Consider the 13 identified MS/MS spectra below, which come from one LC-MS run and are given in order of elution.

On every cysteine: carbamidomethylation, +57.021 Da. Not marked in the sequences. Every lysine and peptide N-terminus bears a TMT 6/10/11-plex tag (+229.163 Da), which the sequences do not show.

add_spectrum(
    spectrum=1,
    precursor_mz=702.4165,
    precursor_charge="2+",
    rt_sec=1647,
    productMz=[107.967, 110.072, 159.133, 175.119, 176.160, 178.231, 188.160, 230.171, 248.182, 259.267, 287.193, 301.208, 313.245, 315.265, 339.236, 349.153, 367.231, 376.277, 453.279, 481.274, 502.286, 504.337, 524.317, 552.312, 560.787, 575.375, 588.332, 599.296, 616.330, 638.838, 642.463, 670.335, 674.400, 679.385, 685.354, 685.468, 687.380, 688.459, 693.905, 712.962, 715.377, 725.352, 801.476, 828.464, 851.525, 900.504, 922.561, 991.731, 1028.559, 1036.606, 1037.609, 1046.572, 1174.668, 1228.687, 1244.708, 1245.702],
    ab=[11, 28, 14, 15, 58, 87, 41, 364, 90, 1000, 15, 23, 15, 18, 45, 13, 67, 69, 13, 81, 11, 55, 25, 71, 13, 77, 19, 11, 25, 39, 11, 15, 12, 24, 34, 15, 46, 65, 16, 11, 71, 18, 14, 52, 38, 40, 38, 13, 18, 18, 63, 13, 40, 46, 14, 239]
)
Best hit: HNAYLAQK via the M+1 peak (prob. 0.99)
Calculated mass: 1401.8134 Da
Peak annotations: imm(H) = 110.07 | whole tag = 230.17 | a1 = 339.24 | NAY internal = 349.15 | b1 = 367.23 | y1 = 376.28 | a2 = 453.28 | b2 = 481.27 | y2 = 504.34 | a3 = 524.32 | b3 = 552.31 | y3 = 575.38 | a4 = 687.38 | y4 = 688.46 | b4 = 715.38 | b5 = 828.46 | y5 = 851.53 | y6 = 922.56 | y7 = 1036.61 | y7 isotope = 1037.61

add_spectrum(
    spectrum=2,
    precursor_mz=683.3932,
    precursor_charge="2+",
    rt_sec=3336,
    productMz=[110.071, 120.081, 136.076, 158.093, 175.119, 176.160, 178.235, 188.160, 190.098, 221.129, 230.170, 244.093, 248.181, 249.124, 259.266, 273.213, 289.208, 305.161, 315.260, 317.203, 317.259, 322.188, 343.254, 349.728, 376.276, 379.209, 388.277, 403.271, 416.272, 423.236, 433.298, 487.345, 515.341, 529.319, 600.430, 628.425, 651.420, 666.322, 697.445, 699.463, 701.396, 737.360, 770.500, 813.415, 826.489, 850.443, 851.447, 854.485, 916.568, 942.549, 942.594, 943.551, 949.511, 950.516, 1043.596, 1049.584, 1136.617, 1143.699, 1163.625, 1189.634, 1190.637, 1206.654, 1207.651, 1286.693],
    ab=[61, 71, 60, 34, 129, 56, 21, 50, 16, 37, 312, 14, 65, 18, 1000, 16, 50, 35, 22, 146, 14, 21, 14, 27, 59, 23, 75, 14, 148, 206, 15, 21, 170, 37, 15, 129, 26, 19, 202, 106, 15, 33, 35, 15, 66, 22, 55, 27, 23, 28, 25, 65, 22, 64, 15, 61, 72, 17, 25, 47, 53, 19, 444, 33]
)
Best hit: SVVLAAGDTFR via the M+1 peak (prob. 0.99)
Calculated mass: 1363.7663 Da
Peak annotations: imm(F) = 120.08 | y1-17 = 158.09 | y1 = 175.12 | whole tag = 230.17 | AGD internal = 244.09 | a1 = 289.21 | y2-17 = 305.16 | b1 = 317.20 | y2 = 322.19 | a2 = 388.28 | b2 = 416.27 | y3 = 423.24 | a3 = 487.35 | b3 = 515.34 | a4 = 600.43 | b4 = 628.43 | y6 = 666.32 | b5 = 699.46 | y7 = 737.36 | b6 = 770.50 | y8 = 850.44 | y8 isotope = 851.45 | b8 = 942.55 | b8 isotope = 943.55 | y9 = 949.51 | y9 isotope = 950.52 | b9 = 1043.60

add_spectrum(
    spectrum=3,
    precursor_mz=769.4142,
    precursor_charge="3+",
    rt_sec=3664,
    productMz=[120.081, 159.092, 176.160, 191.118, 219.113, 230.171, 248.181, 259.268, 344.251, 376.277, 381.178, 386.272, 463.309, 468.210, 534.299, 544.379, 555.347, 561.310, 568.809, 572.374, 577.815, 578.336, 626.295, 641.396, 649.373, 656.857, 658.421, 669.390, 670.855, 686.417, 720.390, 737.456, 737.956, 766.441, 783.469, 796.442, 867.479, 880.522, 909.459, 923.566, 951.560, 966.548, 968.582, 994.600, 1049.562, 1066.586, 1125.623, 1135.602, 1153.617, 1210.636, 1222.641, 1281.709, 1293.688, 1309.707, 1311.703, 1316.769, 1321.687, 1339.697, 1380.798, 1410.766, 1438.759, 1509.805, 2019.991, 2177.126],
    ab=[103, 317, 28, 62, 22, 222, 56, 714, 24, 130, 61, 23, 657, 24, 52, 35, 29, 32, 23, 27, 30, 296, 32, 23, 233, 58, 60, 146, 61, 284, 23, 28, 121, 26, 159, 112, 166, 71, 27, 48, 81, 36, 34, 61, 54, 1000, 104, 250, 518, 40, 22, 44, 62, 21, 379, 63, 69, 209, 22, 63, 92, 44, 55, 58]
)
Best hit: RSVNPPADSWVAFAN[+0.9840]SK via the M+1 peak (prob. 0.90)
Calculated mass: 2304.2268 Da
Peak annotations: imm(F) = 120.08 | imm(W) = 159.09 | AF-28 internal = 191.12 | AF internal = 219.11 | whole tag = 230.17 | y1 = 376.28 | PPAD internal = 381.18 | b1 = 386.27 | y2 = 463.31 | PPADS internal = 468.21 | a3 = 544.38 | b3-17 = 555.35 | y3-17 = 561.31 | b3 = 572.37 | y3 = 578.34 | y4 = 649.37 | a4 = 658.42 | b4-17 = 669.39 | b4 = 686.42 | b5-17 = 766.44 | b5 = 783.47 | y5 = 796.44 | y6 = 867.48 | b6 = 880.52 | a7 = 923.57 | b7 = 951.56 | y7 = 966.55 | b8-17 = 1049.56 | b8 = 1066.59 | a9 = 1125.62 | b9-18 = 1135.60 | b9 = 1153.62 | y9-17 = 1222.64 | a10 = 1311.70 | b10-18 = 1321.69 | b10 = 1339.70 | a11 = 1410.77 | b11 = 1438.76 | b12 = 1509.81

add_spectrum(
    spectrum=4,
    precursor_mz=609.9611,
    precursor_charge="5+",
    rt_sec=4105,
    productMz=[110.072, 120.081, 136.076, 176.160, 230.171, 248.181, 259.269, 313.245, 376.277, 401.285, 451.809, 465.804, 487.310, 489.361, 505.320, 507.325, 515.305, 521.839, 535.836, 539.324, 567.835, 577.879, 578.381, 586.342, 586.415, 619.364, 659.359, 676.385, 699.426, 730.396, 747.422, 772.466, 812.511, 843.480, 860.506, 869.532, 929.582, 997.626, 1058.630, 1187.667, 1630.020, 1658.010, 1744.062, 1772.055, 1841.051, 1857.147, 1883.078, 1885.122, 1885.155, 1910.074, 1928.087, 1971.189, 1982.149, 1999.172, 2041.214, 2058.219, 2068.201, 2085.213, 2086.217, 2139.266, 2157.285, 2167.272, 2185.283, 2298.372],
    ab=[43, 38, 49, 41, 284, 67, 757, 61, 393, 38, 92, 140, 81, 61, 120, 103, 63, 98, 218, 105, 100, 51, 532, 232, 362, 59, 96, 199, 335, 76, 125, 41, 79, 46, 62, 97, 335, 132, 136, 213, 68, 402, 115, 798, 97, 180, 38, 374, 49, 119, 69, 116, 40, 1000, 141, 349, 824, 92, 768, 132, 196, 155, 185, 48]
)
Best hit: IKNDEELKNLNSVLAGNEK via the M+1 peak (prob. 0.98)
Calculated mass: 3043.7689 Da
Peak annotations: whole tag = 230.17 | y1 = 376.28 | y2-18 = 487.31 | y2 = 505.32 | y3 = 619.36 | y4-17 = 659.36 | y4 = 676.39 | y5-17 = 730.40 | y5 = 747.42 | y6-17 = 843.48 | y6 = 860.51 | b4 = 929.58 | b5 = 1058.63 | b6 = 1187.67 | a8 = 1630.02 | b8 = 1658.01 | a9 = 1744.06 | b9 = 1772.06 | a11 = 1971.19 | b11-17 = 1982.15 | b11 = 1999.17 | a12 = 2058.22 | b12-18 = 2068.20 | b12 = 2086.22 | a13 = 2157.29 | b13-18 = 2167.27 | b13 = 2185.28 | b14 = 2298.37

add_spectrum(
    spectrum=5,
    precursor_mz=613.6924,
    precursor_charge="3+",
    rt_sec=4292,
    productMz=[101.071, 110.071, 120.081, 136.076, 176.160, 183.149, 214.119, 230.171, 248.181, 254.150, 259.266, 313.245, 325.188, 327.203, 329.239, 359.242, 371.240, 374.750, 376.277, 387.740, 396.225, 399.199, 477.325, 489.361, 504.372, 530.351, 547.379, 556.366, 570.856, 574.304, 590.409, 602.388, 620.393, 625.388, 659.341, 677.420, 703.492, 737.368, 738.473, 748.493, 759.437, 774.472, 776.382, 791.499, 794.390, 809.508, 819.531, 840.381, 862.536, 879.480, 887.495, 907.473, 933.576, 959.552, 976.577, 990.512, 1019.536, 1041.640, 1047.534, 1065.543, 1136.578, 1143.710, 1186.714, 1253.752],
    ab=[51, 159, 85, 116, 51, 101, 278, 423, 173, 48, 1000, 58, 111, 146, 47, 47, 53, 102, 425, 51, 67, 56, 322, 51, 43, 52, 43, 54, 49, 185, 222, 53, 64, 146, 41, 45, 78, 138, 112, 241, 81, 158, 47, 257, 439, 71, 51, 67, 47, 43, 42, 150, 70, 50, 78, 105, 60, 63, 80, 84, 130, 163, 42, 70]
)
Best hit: NTEYGLTGALLTK (prob. 0.99)
Calculated mass: 1838.0555 Da
Peak annotations: imm(Y) = 136.08 | whole tag = 230.17 | y1 = 376.28 | y2 = 477.33 | b3 = 574.30 | y3 = 590.41 | y4 = 703.49 | b4 = 737.37 | b5-18 = 776.38 | b5 = 794.39 | a6 = 879.48 | b6 = 907.47 | b7-18 = 990.51 | b8-18 = 1047.53 | b8 = 1065.54 | b9 = 1136.58

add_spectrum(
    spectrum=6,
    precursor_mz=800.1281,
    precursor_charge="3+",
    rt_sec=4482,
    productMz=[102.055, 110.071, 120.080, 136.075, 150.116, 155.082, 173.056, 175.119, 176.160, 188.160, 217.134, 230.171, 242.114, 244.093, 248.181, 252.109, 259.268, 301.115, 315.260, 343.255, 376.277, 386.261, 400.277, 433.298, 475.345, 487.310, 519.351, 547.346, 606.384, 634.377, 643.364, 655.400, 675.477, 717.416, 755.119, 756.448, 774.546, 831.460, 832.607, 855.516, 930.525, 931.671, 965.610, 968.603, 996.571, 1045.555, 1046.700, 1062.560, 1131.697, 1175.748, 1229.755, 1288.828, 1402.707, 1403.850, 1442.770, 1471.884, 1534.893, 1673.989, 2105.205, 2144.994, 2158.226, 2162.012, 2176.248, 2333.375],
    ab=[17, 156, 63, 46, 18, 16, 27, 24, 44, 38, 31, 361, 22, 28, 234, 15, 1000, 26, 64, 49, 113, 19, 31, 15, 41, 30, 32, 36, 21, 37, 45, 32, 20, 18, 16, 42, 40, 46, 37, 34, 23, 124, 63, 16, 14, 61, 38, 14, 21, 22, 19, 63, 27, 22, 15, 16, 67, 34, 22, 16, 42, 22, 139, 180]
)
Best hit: LGFSM[+15.9949]NVDLEDVKVK via the M+1 peak (prob. 0.98)
Calculated mass: 2396.3594 Da
Peak annotations: imm(E) = 102.06 | imm(F) = 120.08 | whole tag = 230.17 | a1 = 315.26 | b1 = 343.26 | y1 = 376.28 | b2 = 400.28 | y2 = 475.35 | a3 = 519.35 | b3 = 547.35 | a4 = 606.38 | b4 = 634.38 | b5-64 = 717.42 | b6-64 = 831.46 | y3 = 832.61 | b7-64 = 930.53 | y4 = 931.67 | b8-64 = 1045.56 | y5 = 1046.70 | y6 = 1175.75 | y7 = 1288.83 | b11-64 = 1402.71 | y8 = 1403.85

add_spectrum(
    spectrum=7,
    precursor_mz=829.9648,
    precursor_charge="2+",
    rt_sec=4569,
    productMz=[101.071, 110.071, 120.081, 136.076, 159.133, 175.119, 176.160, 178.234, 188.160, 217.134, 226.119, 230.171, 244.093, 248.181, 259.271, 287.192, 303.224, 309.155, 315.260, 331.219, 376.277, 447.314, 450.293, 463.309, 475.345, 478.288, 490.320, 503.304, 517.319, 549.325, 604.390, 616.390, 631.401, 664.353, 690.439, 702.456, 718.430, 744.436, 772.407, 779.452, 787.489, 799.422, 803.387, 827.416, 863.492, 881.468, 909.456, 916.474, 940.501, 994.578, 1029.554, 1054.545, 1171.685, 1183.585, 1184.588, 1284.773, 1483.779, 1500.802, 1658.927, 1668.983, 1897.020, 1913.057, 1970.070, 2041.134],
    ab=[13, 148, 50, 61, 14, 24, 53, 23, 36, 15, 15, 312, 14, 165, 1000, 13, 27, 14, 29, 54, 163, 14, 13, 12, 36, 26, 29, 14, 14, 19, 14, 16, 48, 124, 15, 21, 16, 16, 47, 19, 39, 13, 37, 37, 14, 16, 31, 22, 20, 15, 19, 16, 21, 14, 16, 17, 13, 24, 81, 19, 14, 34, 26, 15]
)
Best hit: TFADYLNEVK via the M+1 peak (prob. 0.99)
Calculated mass: 1656.9129 Da
Peak annotations: imm(F) = 120.08 | imm(Y) = 136.08 | whole tag = 230.17 | a1 = 303.22 | b1 = 331.22 | y1 = 376.28 | a2 = 450.29 | y2 = 475.35 | b2 = 478.29 | b3 = 549.33 | y3 = 604.39 | b4 = 664.35 | y4 = 718.43 | a5 = 799.42 | b5 = 827.42 | b6 = 940.50 | y6 = 994.58 | b7 = 1054.55 | b8 = 1183.59 | b8 isotope = 1184.59

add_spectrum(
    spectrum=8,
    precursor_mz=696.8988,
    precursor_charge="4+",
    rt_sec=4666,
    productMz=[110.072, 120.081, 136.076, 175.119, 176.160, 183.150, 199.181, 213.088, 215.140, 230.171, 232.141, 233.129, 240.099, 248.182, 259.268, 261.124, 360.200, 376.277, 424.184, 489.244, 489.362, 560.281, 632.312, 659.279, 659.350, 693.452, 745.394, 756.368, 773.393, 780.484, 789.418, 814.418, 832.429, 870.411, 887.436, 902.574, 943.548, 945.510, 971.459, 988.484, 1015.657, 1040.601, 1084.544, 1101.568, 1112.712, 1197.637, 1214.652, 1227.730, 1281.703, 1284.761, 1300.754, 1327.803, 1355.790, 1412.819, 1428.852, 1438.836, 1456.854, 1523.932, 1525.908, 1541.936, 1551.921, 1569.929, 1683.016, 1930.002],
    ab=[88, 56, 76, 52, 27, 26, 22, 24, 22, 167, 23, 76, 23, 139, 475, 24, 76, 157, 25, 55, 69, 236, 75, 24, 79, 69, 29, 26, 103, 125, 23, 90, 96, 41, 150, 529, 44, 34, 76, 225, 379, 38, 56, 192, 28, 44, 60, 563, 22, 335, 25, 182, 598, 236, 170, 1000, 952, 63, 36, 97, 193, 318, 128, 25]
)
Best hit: SLKDLPDGATIILTNNVAEQGR via the M+1 peak (prob. 0.99)
Calculated mass: 2782.5595 Da
Peak annotations: y1 = 175.12 | PD internal = 213.09 | TI internal = 215.14 | whole tag = 230.17 | y2 = 232.14 | y3 = 360.20 | y4 = 489.24 | y5 = 560.28 | y6 = 659.35 | y7-17 = 756.37 | y7 = 773.39 | y8-17 = 870.41 | y8 = 887.44 | b4 = 902.57 | y9-17 = 971.46 | y9 = 988.48 | b5 = 1015.66 | y10-17 = 1084.54 | y10 = 1101.57 | b6 = 1112.71 | y11-17 = 1197.64 | y11 = 1214.65 | b7 = 1227.73 | b8 = 1284.76 | a9 = 1327.80 | b9 = 1355.79 | a10 = 1428.85 | b10-18 = 1438.84 | b10 = 1456.85 | a11 = 1541.94 | b11-18 = 1551.92 | b11 = 1569.93 | b12 = 1683.02

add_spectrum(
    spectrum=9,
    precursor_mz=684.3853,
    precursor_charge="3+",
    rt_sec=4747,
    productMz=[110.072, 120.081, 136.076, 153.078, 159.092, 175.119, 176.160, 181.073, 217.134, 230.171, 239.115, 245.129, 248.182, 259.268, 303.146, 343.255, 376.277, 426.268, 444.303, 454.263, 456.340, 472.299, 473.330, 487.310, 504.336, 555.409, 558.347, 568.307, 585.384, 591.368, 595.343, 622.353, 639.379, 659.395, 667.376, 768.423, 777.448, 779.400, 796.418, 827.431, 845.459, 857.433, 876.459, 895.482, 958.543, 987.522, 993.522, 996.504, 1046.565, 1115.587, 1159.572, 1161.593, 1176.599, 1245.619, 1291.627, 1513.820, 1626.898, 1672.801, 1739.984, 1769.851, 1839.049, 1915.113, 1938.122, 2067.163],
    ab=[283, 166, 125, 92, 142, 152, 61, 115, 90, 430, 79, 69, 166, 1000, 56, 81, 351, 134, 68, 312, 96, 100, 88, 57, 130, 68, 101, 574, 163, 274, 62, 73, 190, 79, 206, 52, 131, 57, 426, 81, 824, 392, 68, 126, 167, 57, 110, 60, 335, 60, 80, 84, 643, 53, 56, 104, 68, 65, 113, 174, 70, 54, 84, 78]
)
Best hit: TLNTADIVSEWSQK via the M+1 peak (prob. 0.90)
Calculated mass: 2049.1148 Da
Peak annotations: imm(W) = 159.09 | whole tag = 230.17 | y1 = 376.28 | b2 = 444.30 | y2-17 = 487.31 | y2 = 504.34 | b3 = 558.35 | y3 = 591.37 | b4 = 659.40 | y4 = 777.45 | b6 = 845.46 | b7 = 958.54 | y6 = 993.52

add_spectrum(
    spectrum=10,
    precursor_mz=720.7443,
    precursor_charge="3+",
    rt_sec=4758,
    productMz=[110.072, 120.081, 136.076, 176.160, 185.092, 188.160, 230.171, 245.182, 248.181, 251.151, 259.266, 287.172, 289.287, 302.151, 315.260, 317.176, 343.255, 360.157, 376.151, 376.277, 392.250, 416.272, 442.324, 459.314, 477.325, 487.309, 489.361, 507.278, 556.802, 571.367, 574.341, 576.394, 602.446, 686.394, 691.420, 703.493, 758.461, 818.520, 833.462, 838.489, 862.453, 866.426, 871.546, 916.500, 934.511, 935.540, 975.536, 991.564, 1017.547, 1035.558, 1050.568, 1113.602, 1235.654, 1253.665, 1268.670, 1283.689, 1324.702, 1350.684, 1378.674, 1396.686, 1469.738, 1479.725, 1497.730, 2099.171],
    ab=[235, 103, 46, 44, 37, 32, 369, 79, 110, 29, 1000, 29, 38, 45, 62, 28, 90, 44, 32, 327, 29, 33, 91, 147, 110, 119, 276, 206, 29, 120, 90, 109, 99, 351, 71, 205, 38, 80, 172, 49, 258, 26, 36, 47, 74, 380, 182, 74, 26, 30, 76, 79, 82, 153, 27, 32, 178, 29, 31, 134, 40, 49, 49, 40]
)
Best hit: SVAPYDLHILALN[+0.9840]M[+15.9949]K (prob. 0.85)
Calculated mass: 2159.2066 Da
Peak annotations: imm(H) = 110.07 | imm(Y) = 136.08 | whole tag = 230.17 | PYD internal = 376.15 | y1 = 376.28 | b2 = 416.27 | a3 = 459.31 | b3 = 487.31 | b8(2+) = 556.80 | y3-64 = 574.34 | y5-64 = 758.46 | b6 = 862.45 | y6-64 = 871.55 | y6 = 935.54 | b7 = 975.54

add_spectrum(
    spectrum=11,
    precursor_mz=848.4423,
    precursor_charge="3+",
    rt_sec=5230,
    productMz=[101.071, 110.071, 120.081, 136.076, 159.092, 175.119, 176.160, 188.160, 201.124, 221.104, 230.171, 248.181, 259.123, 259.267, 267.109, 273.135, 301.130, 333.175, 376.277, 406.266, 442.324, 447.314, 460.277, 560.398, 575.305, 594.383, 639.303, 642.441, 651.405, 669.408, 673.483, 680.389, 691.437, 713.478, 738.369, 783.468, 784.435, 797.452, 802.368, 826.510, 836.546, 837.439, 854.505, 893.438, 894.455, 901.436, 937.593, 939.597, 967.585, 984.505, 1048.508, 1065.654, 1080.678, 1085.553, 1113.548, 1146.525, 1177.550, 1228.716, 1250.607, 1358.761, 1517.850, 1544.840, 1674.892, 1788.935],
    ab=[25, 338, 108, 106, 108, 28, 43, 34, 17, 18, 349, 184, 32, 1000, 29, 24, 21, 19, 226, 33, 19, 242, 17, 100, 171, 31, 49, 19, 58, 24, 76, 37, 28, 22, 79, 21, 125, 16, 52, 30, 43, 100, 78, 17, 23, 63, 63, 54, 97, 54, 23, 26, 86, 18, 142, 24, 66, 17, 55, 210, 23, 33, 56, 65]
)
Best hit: M[+15.9949]FN[+0.9840]YVFEHYQTYLIAK via the M+1 peak (prob. 0.90)
Calculated mass: 2541.3020 Da
Peak annotations: imm(Q) = 101.07 | imm(H) = 110.07 | imm(F) = 120.08 | imm(Y) = 136.08 | whole tag = 230.17 | y1 = 376.28 | y2 = 447.31 | b2-64 = 460.28 | y3 = 560.40 | b3-64 = 575.31 | b3 = 639.30 | y4 = 673.48 | b4-64 = 738.37 | b4 = 802.37 | y5 = 836.55 | b5-64 = 837.44 | b5 = 901.44 | y6 = 937.59 | b6-64 = 984.51 | b6 = 1048.51 | y7 = 1065.65 | b7-64 = 1113.55 | b7 = 1177.55 | y8 = 1228.72 | b8-64 = 1250.61

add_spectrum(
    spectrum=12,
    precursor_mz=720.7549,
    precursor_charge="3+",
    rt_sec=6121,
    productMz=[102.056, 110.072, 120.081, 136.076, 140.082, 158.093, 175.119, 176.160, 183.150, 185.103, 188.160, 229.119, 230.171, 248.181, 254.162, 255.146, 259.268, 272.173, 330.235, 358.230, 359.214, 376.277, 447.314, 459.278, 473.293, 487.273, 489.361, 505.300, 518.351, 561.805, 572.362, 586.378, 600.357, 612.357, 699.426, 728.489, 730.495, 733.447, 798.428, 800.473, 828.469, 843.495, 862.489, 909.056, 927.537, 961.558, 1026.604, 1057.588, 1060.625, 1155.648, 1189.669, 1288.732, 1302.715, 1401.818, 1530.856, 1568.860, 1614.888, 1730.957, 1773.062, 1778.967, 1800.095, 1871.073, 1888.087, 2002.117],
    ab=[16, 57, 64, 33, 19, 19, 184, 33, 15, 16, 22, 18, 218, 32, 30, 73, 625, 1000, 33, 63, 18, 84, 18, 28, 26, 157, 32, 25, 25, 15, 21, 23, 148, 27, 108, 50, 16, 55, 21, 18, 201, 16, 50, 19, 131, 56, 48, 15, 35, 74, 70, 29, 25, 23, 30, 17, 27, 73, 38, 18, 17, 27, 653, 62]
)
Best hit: QELVEVVEFLKDPR via the M+1 peak (prob. 0.99)
Calculated mass: 2158.2403 Da
Peak annotations: imm(E) = 102.06 | imm(F) = 120.08 | y1-17 = 158.09 | y1 = 175.12 | VE internal = 229.12 | whole tag = 230.17 | y2-18 = 254.16 | y2-17 = 255.15 | y2 = 272.17 | a1 = 330.24 | b1 = 358.23 | a2 = 459.28 | KD internal = 473.29 | b2 = 487.27 | a3 = 572.36 | LKD internal = 586.38 | b3 = 600.36 | b4 = 699.43 | FLKD internal = 733.45 | a5 = 800.47 | b5 = 828.47 | b6 = 927.54 | b7 = 1026.60 | b8 = 1155.65 | b9 = 1302.72 | b11 = 1773.06 | b12-17 = 1871.07 | b12 = 1888.09

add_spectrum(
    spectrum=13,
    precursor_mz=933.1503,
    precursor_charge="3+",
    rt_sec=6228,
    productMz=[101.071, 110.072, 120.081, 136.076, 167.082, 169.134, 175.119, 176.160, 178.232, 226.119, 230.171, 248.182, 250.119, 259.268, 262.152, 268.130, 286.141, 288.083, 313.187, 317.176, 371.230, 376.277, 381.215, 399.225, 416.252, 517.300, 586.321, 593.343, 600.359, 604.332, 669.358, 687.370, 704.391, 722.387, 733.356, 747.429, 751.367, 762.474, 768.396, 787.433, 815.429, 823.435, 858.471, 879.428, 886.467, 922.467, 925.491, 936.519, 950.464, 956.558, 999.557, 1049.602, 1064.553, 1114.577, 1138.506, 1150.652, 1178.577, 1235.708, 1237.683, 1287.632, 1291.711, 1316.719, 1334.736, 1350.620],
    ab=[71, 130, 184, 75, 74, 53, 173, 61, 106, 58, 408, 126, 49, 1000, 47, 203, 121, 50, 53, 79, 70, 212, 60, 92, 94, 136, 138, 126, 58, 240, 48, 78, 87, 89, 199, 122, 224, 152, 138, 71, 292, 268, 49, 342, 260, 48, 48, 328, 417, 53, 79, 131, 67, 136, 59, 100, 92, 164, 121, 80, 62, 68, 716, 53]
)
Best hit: WTSM[+15.9949]QAIDN[+0.9840]GIPSTIITESLFAR (prob. 0.85)
Calculated mass: 2796.4207 Da
Peak annotations: imm(Q) = 101.07 | imm(F) = 120.08 | y1 = 175.12 | whole tag = 230.17 | N[+0.9840]GI internal = 286.14 | DN[+0.9840]G internal = 288.08 | QAI internal = 313.19 | IPST internal = 399.23 | b1 = 416.25 | b2 = 517.30 | b3-18 = 586.32 | y5 = 593.34 | b3 = 604.33 | b4-64 = 687.37 | y6 = 722.39 | b4-18 = 733.36 | b4 = 751.37 | b5-64 = 815.43 | y7 = 823.44 | b5 = 879.43 | b6-64 = 886.47 | a6 = 922.47 | y8 = 936.52 | b6 = 950.46 | b7-64 = 999.56 | y9 = 1049.60 | b8-64 = 1114.58 | y10 = 1150.65 | b8 = 1178.58 | y11 = 1237.68 | y12-18 = 1316.72 | y12 = 1334.74 | b10 = 1350.62

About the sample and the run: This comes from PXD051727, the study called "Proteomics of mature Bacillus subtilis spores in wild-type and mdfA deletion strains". Organism: Bacillus subtilis PY79. The study asks how metabolic differentiation during sporulation, which depends on the mdfA (yjbA) gene, affects the proteome of mature Bacillus subtilis spores. Wild-type and mdfA deletion spores were labelled with two TMT10plex tags (129C and 130N), combined, and split into eight high-pH reversed-phase fractions. Digestion protease: trypsin. Source instrument: Orbitrap Fusion.